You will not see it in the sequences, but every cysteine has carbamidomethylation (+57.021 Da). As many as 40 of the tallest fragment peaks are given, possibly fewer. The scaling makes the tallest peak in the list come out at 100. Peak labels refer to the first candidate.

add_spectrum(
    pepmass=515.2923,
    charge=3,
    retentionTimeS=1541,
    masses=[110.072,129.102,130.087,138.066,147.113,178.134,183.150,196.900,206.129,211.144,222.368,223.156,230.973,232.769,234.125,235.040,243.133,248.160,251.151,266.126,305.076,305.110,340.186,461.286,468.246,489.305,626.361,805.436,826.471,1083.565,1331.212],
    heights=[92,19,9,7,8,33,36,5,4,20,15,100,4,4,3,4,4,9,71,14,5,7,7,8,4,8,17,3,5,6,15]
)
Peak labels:
| m/z | ion |
|---|---|
| 147.113 | y1 |
| 248.160 | y2 |
| 489.305 | y4 |
| 626.361 | y5 |
| 826.471 | y7 |
| 1083.565 | y9 |
| 251.151 | b2 |
| 461.286 | b4 |
| 129.102 | y1-H2O |
| 130.087 | y1-NH3 |
| 223.156 | a2 |
| 183.150 | LP-CO internal |
| 211.144 | LP internal |
| 243.133 | LE internal |
| 266.126 | HQ internal |
| 340.186 | PLE internal |
| 468.246 | PLEQ internal |
| 110.072 | H immonium |
Possible identities:
  HLPLEQSIHQITK	0.99
Mods: none
Formula: C69H114N20O20
Theoretical neutral mass: 1542.8518 Da
Precursor mass error: +2.1 ppm
Bond coverage: 7 of 12
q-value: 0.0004
Protein: NAD-specific glutamate dehydrogenase (SMACR_01896, A0A8S8ZTD9)
Location: 367-379
Species: Sordaria macrospora
Neutral mass: 1542.855 Da

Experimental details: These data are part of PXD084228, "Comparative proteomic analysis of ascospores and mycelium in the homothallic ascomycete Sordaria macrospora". Sample: Sordaria macrospora. Experimental condition: genotype: wild type; medium: SWG medium. Proteolytic enzyme: trypsin. For these measurements the instrument was Q Exactive HF and fragmentation was done by HCD.